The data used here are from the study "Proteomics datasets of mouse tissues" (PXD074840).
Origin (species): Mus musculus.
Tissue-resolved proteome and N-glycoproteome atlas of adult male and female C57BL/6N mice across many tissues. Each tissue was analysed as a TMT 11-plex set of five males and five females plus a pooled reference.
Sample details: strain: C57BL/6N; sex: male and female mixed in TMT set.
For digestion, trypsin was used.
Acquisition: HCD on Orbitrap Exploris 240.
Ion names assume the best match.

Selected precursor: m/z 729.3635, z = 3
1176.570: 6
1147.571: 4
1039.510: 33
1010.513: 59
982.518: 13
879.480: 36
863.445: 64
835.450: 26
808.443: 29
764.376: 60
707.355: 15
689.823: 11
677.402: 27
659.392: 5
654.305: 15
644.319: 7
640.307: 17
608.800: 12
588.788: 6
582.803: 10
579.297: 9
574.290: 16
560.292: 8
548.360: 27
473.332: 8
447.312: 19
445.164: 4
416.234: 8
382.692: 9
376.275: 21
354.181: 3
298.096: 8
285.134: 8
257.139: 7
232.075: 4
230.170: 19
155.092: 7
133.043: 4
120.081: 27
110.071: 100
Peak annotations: immonium H 110.071, immonium F 120.081, immonium C(cam) 133.043, cleaved tag 230.170, C(cam)A internal 232.075, FH-28 internal 257.139, FH internal 285.134, HC(cam) internal 298.096, y1 376.275, b2 416.234, FHC(cam) internal 445.164, y2 447.312, y3 548.360, b8^2 574.290, b3 579.297, y8^2 588.788, b9^2 654.305, y4-18 659.392, y4 677.402, b10^2 689.823, b4 707.355, b5 764.376, y5 808.443, a6 835.450, b6 863.445, y6 879.480, a7 982.518, b7 1010.513, y7 1039.510, b8 1147.571, y8 1176.570
ID: (tmt)-GEYQGVFHC(cam)AMETAK(tmt), very high
Modified residues: a TMT 6/10/11-plex tag on the N-terminus, carbamidomethylation on C9 and a TMT 6/10/11-plex tag on K15
Calculated monoisotopic mass: 2185.0702 Da
Mass error: -0.7 ppm
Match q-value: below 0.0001
Protein match: Mitochondrial dicarboxylate carrier (Slc25a10, Q9QZD8)
Residues: 231-245
Observed mass: 2185.069 Da